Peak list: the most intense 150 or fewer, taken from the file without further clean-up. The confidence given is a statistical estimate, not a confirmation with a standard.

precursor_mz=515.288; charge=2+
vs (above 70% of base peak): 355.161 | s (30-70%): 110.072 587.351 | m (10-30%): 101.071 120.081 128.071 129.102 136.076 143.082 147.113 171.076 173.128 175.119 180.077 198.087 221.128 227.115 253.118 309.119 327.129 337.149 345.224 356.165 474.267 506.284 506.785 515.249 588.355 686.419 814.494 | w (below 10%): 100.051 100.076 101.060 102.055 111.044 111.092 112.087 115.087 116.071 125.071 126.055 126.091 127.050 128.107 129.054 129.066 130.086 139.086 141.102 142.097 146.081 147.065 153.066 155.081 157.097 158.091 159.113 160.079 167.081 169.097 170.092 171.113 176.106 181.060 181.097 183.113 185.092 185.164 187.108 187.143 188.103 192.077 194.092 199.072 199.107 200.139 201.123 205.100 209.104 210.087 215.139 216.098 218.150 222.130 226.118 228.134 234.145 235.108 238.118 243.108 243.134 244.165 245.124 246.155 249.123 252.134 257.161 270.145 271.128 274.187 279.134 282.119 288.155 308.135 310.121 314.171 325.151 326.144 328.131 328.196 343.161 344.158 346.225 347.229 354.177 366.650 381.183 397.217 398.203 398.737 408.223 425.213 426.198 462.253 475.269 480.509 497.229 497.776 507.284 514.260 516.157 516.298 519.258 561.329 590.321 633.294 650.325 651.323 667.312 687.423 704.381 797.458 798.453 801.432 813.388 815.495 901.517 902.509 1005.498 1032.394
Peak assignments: 101.071 a1, 102.055 immonium E, 112.087 immonium R-NH3, 158.091 y1-NH3, 175.119 y1, 188.103 a2, 198.087 b2-H2O, 199.072 b2-NH3, 216.098 b2, 257.161 y2-NH3, 274.187 y2, 314.171 internal IEA, 326.144 b3-H2O, 327.129 b3-NH3, 328.131 b3-NH3 M+1, 328.196 y3-NH3, 344.158 b3, 345.224 y3, 346.225 y3 M+1, 398.737 y7-H2O^2, 425.213 b4-H2O, 426.198 b4-NH3, 474.267 y4, 475.269 y4 M+1, 506.284 prec-H2O^2, 506.785 prec-H2O^2 M+1, 507.284 prec-H2O^2 M+2, 587.351 y5, 588.355 y5 M+1, 686.419 y6, 687.423 y6 M+1, 797.458 y7-NH3, 901.517 y8
Leading candidate: QSQVIEAVR
How sure: 99%
Modified residues: none | Formula: C43H76N14O15 | Theoretical neutral mass: 1028.5615 Da | Matched intensity: 29% | Backbone bonds with an ion: 8 of 8 | Neutral mass: 1028.561 Da | Stretches of unproven order: none

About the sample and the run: Material from Drosophila melanogaster was analysed. Protease: trypsin. The fragmentation method was HCD, and the measurements were made on Q Exactive.